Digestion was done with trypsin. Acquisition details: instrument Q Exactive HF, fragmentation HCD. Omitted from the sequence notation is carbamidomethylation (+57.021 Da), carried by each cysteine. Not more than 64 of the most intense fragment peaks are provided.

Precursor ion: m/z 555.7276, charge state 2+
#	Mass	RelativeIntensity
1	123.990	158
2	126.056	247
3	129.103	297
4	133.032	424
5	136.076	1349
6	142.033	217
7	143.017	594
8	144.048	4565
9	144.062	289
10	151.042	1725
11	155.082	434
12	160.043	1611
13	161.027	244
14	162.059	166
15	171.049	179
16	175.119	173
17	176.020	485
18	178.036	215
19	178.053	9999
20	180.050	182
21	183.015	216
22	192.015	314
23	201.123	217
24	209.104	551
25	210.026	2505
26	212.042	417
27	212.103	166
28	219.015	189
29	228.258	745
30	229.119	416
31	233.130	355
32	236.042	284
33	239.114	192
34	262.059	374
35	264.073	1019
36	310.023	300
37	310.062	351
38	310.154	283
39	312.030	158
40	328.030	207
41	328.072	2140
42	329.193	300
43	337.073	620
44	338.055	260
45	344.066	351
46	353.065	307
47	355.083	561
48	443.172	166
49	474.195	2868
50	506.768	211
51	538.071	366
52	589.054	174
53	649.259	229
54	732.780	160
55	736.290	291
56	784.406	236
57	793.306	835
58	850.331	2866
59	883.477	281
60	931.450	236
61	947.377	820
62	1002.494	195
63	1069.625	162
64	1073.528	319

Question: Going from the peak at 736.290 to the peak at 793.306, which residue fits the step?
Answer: Between the peaks lies a gap of 57.016, matching glycine (G), for which the residue mass is 57.021.

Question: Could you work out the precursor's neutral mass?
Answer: Evaluating 2 × (m/z − 1.00728) gives 1109.441 Da.

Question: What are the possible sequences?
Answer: YPGGSCCPGR (confidence 99%)

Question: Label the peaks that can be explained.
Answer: 136.076 imm. Y, 175.119 y1, 212.103 int. PGG, 233.130 a2, 329.193 y3, 474.195 y9²⁺, 649.259 y5, 736.290 y6, 793.306 y7, 850.331 y8, 947.377 y9

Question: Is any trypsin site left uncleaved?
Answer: No.